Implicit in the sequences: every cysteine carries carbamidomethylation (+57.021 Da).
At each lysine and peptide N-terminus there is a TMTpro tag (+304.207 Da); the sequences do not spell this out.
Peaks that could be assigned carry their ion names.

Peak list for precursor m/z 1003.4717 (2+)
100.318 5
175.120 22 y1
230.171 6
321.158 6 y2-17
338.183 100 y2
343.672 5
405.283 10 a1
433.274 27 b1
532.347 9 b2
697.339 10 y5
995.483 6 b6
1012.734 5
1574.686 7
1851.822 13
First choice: QVSSECQGEMLDYR (highly likely)
Modified residues: only the fixed ones
Monoisotopic mass: 2004.9206 Da
Intensity explained: 82%
Bonds covered: 6 of 13
Protein: Golgi apparatus protein 1 (Glg1, Q61543)
Observed mass: 2004.929 Da

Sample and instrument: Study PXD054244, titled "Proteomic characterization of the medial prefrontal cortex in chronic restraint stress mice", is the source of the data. The sample comes from Mus musculus. Experimental condition: material: medial prefrontal cortex. Proteolysis was carried out with trypsin. Note that the instrument was Orbitrap Fusion Lumos.